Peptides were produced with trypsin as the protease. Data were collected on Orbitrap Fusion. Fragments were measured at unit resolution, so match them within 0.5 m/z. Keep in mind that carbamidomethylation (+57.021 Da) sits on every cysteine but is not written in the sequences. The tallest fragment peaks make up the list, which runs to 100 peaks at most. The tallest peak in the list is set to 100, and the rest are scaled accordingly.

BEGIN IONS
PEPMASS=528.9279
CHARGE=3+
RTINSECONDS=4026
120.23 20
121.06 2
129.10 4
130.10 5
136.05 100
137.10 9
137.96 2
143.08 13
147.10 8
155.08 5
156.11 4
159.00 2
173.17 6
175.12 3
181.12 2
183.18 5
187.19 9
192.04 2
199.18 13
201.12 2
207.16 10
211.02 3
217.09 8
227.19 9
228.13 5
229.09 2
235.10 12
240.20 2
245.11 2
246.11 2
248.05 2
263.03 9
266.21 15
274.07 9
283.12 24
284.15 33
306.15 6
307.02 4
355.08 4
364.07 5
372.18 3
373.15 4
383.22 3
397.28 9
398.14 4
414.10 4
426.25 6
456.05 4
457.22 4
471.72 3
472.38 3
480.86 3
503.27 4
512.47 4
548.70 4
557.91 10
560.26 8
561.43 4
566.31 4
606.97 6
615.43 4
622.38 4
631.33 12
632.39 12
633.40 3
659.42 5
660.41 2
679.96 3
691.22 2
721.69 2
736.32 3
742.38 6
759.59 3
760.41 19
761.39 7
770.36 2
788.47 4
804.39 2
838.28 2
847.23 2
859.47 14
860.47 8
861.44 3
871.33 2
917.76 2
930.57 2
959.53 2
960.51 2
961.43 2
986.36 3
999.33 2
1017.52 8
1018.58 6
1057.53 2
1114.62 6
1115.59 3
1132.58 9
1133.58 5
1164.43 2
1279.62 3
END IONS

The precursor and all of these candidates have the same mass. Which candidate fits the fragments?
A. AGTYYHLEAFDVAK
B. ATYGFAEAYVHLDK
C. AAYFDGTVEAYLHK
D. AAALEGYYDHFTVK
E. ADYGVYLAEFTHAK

C, that is, AAYFDGTVEAYLHK.

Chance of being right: 99%
Peak annotations: [(147.10, "y1"), (284.15, "y2"), (397.28, "y3"), (199.18, "y3++"), (560.26, "y4"), (631.33, "y5"), (760.41, "y6"), (859.47, "y7"), (960.51, "y8"), (480.86, "y8++"), (1017.52, "y9"), (1132.58, "y10"), (1279.62, "y11"), (143.08, "b2"), (306.15, "b3"), (227.19, "b4++"), (129.10, "y1-H2O"), (130.10, "y1-NH3"), (266.21, "y2-H2O"), (742.38, "y6-H2O"), (557.91, "y10-H2O++"), (120.23, "imm. F"), (136.05, "imm. Y"), (761.39, "y6 13C"), (860.47, "y7 13C"), (1018.58, "y9 13C"), (1133.58, "y10 13C")]